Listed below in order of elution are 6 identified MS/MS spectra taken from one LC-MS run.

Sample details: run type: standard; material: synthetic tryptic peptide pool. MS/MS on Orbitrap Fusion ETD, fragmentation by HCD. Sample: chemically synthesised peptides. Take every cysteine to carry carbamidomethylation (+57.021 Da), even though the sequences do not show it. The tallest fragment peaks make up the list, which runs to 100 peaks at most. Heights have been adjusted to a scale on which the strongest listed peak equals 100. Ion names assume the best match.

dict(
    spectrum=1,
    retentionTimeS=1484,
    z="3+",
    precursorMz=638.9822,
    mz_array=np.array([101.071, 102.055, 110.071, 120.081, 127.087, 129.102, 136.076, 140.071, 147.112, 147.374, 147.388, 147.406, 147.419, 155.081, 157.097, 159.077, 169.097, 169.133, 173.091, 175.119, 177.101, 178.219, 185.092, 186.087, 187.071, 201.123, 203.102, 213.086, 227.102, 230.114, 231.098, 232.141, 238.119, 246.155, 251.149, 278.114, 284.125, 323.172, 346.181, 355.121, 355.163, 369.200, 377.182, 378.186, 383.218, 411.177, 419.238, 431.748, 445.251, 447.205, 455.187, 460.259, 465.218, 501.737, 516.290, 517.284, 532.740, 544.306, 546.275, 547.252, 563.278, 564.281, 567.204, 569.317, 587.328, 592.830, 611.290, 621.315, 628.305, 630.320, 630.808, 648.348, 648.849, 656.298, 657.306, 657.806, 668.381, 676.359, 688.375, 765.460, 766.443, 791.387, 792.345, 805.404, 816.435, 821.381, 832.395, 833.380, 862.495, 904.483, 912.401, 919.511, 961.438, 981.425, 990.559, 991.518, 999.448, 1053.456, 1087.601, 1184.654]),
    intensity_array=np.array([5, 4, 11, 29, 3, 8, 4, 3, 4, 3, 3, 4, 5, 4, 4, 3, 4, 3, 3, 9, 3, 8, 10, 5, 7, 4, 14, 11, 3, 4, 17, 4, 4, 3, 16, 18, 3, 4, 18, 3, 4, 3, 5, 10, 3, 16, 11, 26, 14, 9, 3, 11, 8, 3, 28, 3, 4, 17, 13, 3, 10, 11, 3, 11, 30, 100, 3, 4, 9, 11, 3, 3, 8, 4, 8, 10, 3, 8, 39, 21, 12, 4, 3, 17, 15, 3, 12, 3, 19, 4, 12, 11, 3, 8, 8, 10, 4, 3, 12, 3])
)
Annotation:
175.119  y1+
232.141  y2+
369.200  y3+
569.317  y5+
668.381  y6+
383.218  y7++
862.495  y8+
431.748  y8++
919.511  y9+
460.259  y9++
990.559  y10+
1087.601  y11+
544.306  y11++
1184.654  y12+
592.830  y12++
231.098  b2+
1053.456  b11+
648.348  y13-H2O++
648.849  y13-NH3++
213.086  b2-H2O+
284.125  b3-H2O+
455.187  b5-H2O+
102.055  a1+
203.102  a2+
323.172  internal PPAG
517.284  internal PPAGPP
110.071  H immonium
Proposed peptides: {"ETANGEEPPAGPPVSLHGR": "99%"}

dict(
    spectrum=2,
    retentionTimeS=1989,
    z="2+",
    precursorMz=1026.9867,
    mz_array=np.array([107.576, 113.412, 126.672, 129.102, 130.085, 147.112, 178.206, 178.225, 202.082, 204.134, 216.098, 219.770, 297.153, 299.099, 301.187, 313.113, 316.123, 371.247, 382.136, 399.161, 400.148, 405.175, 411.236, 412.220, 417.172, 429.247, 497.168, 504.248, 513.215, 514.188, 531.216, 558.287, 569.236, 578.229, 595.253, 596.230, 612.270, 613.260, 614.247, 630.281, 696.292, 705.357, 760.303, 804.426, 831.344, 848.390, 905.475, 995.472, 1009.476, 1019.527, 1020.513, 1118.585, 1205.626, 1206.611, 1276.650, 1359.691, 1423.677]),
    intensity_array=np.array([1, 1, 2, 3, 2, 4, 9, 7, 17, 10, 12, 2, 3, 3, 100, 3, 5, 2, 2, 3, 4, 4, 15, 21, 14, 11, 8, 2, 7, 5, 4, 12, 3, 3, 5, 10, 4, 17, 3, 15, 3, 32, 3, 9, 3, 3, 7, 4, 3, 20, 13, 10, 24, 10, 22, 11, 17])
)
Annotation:
147.112  y1+
204.134  y2+
301.187  y3+
429.247  y4+
558.287  y5+
705.357  y6+
804.426  y7+
905.475  y8+
1019.527  y9+
1118.585  y10+
1205.626  y11+
1276.650  y12+
1423.677  y13+
202.082  b2+
316.123  b3+
417.172  b4+
531.216  b5+
630.281  b6+
129.102  y1-H2O+
130.085  y1-NH3+
411.236  y4-H2O+
412.220  y4-NH3+
1359.691  y13-CH4SO+
299.099  b3-NH3+
399.161  b4-H2O+
400.148  b4-NH3+
514.188  b5-NH3+
612.270  b6-H2O+
613.260  b6-NH3+
760.303  b7-NH3+
216.098  internal NT
405.175  internal FEQ
504.248  internal VFEQ
1020.513  y9+ iso1
1206.611  y11+ iso1
Proposed peptides: {"NSNTNVM[Oxidation]ASVNTVFEQPGK": "99%"}

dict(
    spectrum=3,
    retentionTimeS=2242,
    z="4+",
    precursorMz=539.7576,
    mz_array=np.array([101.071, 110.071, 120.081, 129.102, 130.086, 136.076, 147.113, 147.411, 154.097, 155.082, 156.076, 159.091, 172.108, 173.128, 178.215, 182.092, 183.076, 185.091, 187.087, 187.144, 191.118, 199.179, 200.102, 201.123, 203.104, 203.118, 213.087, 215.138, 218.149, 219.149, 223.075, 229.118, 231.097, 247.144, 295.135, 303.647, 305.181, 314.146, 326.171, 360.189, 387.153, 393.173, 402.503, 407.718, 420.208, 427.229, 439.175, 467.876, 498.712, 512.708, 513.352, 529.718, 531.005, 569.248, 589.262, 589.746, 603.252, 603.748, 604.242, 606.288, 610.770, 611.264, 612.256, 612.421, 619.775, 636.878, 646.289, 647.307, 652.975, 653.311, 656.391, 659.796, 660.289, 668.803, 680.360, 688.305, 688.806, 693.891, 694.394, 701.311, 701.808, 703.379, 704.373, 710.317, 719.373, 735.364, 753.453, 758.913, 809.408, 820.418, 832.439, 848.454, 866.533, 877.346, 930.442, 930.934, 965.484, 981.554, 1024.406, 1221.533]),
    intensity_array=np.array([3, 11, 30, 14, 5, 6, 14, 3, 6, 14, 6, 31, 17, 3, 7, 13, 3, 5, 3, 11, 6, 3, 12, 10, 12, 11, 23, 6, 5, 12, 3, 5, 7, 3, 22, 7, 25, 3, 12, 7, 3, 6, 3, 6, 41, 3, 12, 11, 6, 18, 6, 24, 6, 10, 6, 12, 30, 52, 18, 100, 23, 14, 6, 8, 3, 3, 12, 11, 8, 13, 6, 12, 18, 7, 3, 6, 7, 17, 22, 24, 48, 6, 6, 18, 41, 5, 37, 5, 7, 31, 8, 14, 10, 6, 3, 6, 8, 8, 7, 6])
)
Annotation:
147.113  y1+
218.149  y2+
305.181  y3+
420.208  y4+
606.288  y5+
303.647  y5++
719.373  y6+
360.189  y6++
820.418  y7+
930.442  y16++
652.975  y17+++
200.102  b2+
612.256  b11++
668.803  b12++
129.102  y1-H2O+
130.086  y1-NH3+
201.123  y2-NH3+
589.262  y5-NH3+
295.135  y5-NH3++
182.092  b2-H2O+
183.076  b2-NH3+
529.718  b10-H2O++
603.252  b11-H2O++
603.748  b11-NH3++
659.796  b12-H2O++
660.289  b12-NH3++
710.317  b13-H2O++
101.071  a1+
172.108  a2+
185.091  internal PS
187.144  internal LT-CO
215.138  internal LT
387.153  internal PSSD
110.071  H immonium
120.081  F immonium
159.091  W immonium
604.242  b11-NH3++ iso1
653.311  y17+++ iso1
930.934  y16++ iso1
Proposed peptides: {"QAPSSDSHHEFLTLWDSAK": "99%"}

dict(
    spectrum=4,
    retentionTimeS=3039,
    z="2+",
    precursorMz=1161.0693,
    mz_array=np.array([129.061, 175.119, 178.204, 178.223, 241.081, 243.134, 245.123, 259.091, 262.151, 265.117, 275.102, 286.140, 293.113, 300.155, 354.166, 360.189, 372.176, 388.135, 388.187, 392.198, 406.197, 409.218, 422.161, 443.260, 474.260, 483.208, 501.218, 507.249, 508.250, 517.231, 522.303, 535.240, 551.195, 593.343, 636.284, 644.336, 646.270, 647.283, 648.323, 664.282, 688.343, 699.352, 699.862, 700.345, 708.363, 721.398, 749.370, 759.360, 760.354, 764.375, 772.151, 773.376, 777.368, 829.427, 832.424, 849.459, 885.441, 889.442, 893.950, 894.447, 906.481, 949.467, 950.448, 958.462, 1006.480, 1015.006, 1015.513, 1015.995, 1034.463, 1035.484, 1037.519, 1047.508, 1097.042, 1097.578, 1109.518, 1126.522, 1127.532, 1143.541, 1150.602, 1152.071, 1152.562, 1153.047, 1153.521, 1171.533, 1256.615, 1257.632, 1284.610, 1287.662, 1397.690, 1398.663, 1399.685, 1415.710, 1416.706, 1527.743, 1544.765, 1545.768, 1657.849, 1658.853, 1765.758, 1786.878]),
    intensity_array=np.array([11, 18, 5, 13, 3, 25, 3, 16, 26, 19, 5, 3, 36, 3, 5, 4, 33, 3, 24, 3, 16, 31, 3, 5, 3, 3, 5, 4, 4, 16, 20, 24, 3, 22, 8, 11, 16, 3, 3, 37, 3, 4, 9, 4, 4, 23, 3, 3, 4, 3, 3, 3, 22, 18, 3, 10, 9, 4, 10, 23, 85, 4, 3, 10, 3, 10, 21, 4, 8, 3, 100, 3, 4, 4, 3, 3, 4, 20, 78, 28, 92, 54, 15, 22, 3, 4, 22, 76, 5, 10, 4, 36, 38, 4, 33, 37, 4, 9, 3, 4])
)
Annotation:
175.119  y1+
262.151  y2+
409.218  y3+
522.303  y4+
593.343  y5+
721.398  y6+
849.459  y7+
906.481  y8+
1037.519  y9+
1150.602  y10+
1287.662  y11+
644.336  y11++
1415.710  y12+
708.363  y12++
1544.765  y13+
1657.849  y14+
829.427  y14++
1786.878  y15+
893.950  y15++
958.462  y16++
1015.006  y17++
293.113  b2+
406.197  b3+
535.240  b4+
664.282  b5+
777.368  b6+
1034.463  b8+
1171.533  b9+
1284.610  b10+
245.123  y2-NH3+
832.424  y7-NH3+
889.442  y8-NH3+
699.352  y12-H2O++
1527.743  y13-NH3+
764.375  y13-NH3++
885.441  y15-NH3++
949.467  y16-H2O++
275.102  b2-H2O+
388.187  b3-H2O+
517.231  b4-H2O+
646.270  b5-H2O+
759.360  b6-H2O+
1153.521  b9-H2O+
265.117  a2+
507.249  a4+
636.284  a5+
749.370  a6+
1006.480  a8+
1143.541  a9+
1256.615  a10+
1152.071  p-H2O++
1152.562  p-NH3++
241.081  internal EE-H2O
243.134  internal LE
259.091  internal EE
354.166  internal LEE-H2O
372.176  internal LEE
501.218  internal EEIE
508.250  internal IEQH
647.283  b5-H2O+ iso1
1015.513  y17++ iso1
1153.047  p-NH3++ iso1
1257.632  a10+ iso1
1416.706  y12+ iso1
1545.768  y13+ iso1
Proposed peptides: {"EYLEEIEQHLMGQQALFSR": "99%"}
Apparently also in the isolation window: DVAIDFSQEEWQWMNPAQK, charge 2, m/z 1161.53; its peaks: b3+ 286.140, y4+ 443.260, y6+ 688.343, b14+ 1765.758

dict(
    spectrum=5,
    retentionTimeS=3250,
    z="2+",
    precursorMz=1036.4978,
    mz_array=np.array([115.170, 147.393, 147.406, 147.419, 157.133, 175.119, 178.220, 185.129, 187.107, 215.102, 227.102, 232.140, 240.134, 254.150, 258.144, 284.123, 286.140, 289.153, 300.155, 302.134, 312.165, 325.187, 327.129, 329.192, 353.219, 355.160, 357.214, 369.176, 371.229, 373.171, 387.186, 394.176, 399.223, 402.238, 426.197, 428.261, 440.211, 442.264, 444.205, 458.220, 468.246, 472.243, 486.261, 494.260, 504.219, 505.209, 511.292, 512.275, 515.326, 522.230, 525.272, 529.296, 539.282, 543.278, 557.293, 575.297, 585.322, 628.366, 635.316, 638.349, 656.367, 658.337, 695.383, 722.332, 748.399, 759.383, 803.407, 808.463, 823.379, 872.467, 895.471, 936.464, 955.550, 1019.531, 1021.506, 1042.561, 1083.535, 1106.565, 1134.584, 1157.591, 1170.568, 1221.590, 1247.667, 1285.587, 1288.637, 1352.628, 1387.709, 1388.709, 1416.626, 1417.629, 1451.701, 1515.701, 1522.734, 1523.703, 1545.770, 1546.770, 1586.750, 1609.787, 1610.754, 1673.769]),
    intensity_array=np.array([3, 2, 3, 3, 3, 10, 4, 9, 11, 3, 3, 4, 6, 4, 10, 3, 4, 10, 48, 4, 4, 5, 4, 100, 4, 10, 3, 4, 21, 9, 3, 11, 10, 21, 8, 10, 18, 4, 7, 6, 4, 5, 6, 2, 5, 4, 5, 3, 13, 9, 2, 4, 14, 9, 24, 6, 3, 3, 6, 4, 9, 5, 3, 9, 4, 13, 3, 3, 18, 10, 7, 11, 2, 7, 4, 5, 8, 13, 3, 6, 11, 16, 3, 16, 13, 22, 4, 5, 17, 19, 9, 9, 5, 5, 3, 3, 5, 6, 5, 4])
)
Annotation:
175.119  y1+
232.140  y2+
329.192  y3+
428.261  y4+
575.297  y5+
722.332  y6+
823.379  y7+
936.464  y8+
1083.535  y9+
1170.568  y10+
1285.587  y11+
1416.626  y12+
1515.701  y13+
1586.750  y14+
1673.769  y15+
185.129  b2+
300.155  b3+
399.223  b4+
486.261  b5+
557.293  b6+
656.367  b7+
312.165  y3-NH3+
511.292  y5-CH4SO+
658.337  y6-CH4SO+
759.383  y7-CH4SO+
872.467  y8-CH4SO+
1019.531  y9-CH4SO+
1106.565  y10-CH4SO+
1221.590  y11-CH4SO+
1352.628  y12-CH4SO+
1451.701  y13-CH4SO+
1522.734  y14-CH4SO+
1609.787  y15-CH4SO+
468.246  b5-H2O+
539.282  b6-H2O+
638.349  b7-H2O+
157.133  a2+
371.229  a4+
529.296  a6+
628.366  a7+
187.107  internal VS
215.102  internal DV
240.134  internal VSA-H2O
254.150  internal VPG
258.144  internal VSA
284.123  internal DVS-H2O
286.140  internal ADV
302.134  internal DVS
357.214  internal VSAV
373.171  internal ADVS
1417.629  y12+ iso1
Proposed peptides: {"LADVSAVMDSFLTM[Oxidation]M[Oxidation]VPGR": "99%"}

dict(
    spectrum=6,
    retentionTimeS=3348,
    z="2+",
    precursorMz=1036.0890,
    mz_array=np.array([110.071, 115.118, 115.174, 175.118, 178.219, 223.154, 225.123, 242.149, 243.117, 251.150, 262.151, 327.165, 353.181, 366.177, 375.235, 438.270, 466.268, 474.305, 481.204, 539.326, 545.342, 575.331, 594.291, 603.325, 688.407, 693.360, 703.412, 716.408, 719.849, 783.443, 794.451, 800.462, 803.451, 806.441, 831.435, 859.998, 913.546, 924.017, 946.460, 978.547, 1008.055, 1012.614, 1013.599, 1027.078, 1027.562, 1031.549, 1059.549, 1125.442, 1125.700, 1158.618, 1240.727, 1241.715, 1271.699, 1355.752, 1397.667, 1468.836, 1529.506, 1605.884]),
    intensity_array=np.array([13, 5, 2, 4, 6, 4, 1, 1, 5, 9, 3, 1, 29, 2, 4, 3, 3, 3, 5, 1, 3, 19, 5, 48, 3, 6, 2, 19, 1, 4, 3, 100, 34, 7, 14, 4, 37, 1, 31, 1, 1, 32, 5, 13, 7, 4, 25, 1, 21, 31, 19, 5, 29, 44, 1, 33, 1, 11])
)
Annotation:
175.118  y1+
262.151  y2+
375.235  y3+
474.305  y4+
545.342  y5+
703.412  y7+
800.462  y8+
913.546  y9+
1012.614  y10+
1125.700  y11+
1240.727  y12+
1355.752  y13+
1468.836  y14+
1605.884  y15+
803.451  y15++
859.998  y16++
924.017  y17++
225.123  b2+
353.181  b3+
466.268  b4+
603.325  b5+
716.408  b6+
831.435  b7+
946.460  b8+
1059.549  b9+
1158.618  b10+
1271.699  b11+
783.443  y8-NH3+
794.451  y15-H2O++
438.270  a4+
575.331  a5+
688.407  a6+
1031.549  a9+
1027.078  p-H2O++
1027.562  p-NH3++
223.154  internal IH-CO
242.149  internal LQ
251.150  internal IH
327.165  internal PSAA
366.177  internal HLD
481.204  internal HLDD
539.326  internal PSAAVI
110.071  H immonium
1241.715  y12+ iso1
Proposed peptides: {"[Gln->pyro-Glu]-QLQIHLDDIVIPSAAVISR": "90%"}